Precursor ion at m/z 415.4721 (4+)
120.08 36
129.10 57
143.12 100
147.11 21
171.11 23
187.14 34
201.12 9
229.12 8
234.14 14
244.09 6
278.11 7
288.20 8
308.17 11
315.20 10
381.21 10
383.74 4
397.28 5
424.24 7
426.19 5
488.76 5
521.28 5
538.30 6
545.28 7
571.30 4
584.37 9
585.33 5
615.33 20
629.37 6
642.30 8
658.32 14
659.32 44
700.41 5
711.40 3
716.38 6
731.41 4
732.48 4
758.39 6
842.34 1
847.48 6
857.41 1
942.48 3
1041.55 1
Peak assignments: y1 +K 147.11, y8 942.48, y9 +V 1041.55, y9++ 521.28, y10++ +K 585.33, b2 +DQ 244.09, y1-H2O 129.10, imm. F 120.08
Sequences that fit: {"DQVFKVC(+57.02)ANHVITK": "90%"}
Theoretical neutral mass: 1657.8610 Da | Mass error: -1.0 ppm | Share of listed intensity explained: 24% | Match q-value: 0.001 | Protein match: E3 SUMO-protein ligase RanBP2 (RANBP2, P49792) | Residues: 2976-2989 | Taxon: Homo sapiens | Precursor neutral mass: 1657.859 Da | Stretches of unproven order: D1-Q2, V3-F4, C7-T13

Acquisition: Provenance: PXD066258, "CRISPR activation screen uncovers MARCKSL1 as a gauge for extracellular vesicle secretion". Organism: Homo sapiens. The protease used was trypsin. Peptide fragmentation: HCD.